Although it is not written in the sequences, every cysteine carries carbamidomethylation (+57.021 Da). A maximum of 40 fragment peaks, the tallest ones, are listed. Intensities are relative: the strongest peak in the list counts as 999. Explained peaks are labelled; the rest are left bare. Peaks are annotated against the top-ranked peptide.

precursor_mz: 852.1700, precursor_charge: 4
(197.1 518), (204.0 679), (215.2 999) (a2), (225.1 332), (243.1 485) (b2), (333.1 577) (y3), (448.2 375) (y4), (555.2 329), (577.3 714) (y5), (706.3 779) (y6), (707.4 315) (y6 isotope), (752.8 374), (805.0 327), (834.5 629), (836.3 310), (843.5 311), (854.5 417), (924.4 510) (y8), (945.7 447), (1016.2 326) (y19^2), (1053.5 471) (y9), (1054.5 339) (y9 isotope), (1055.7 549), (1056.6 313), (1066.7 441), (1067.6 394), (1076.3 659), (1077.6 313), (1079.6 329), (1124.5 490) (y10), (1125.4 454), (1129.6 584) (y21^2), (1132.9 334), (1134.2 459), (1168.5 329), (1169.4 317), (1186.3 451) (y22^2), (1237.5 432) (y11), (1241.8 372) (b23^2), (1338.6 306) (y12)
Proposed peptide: ELENSPDIHIVQAGNLHSLTIAEAFEEDTGR
Chance of being right: 99%
PTMs: none; Elemental formula: C146H229N41O53; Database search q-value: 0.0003

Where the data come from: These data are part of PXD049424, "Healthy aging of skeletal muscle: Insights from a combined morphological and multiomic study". Sample source (organism): Homo sapiens. Sample conditions: material: skeletal muscle biopsy; clinical group: healthy (no neuromuscular disorder); extract: whole tissue protein lysate, tryptic digest. Digestion: trypsin. Measured on Orbitrap Fusion Lumos (HCD). Expect fragment mass errors of up to 0.5 m/z.